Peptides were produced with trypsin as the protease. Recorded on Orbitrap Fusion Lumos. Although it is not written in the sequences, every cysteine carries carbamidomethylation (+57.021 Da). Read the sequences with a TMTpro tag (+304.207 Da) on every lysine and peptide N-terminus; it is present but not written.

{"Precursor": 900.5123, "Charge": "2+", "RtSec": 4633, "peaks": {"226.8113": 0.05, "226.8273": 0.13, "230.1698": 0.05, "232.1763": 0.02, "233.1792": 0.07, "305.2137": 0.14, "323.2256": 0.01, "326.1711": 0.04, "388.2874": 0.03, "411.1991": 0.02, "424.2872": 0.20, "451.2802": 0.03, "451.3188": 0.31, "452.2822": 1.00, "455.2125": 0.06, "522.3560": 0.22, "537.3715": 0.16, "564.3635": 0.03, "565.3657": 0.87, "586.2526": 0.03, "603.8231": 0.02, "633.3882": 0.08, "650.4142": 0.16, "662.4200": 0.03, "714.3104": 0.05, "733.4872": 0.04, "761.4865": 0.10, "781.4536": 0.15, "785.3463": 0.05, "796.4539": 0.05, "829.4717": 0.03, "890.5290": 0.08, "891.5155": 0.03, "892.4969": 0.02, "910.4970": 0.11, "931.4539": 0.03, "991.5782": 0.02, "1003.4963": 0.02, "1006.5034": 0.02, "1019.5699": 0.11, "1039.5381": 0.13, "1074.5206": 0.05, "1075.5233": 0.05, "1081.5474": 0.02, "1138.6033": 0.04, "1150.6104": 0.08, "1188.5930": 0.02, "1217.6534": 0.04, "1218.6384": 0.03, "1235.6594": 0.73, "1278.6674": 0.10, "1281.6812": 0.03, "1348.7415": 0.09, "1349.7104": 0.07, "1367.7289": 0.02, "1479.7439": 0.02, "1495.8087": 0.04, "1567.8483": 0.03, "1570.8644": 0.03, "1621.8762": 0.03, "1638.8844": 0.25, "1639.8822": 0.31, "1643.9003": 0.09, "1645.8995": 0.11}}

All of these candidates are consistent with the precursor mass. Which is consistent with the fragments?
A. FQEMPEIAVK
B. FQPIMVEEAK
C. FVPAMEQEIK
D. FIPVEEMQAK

Chosen: D (FIPVEEMQAK). Matching the b and y ions to the spectrum gives 4 for A, 6 for B, 4 for C and 18 for D.

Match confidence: 99%
Marked peaks: 305.2137 intact tag, 326.1711 PVE internal, 424.2872 a1, 451.3188 y1, 452.2822 b1, 455.2125 PVEE internal, 522.3560 y2, 537.3715 a2, 565.3657 b2, 586.2526 PVEEM internal, 633.3882 y3-NH3, 650.4142 y3, 662.4200 b3, 714.3104 PVEEMQ internal, 733.4872 a4, 761.4865 b4, 781.4536 y4, 890.5290 b5, 891.5155 p-H2O++, 910.4970 y5, 991.5782 a6, 1019.5699 b6, 1039.5381 y6, 1138.6033 y7, 1150.6104 b7, 1217.6534 y8-H2O, 1218.6384 y8-NH3, 1235.6594 y8, 1278.6674 b8, 1348.7415 y9, 1349.7104 b9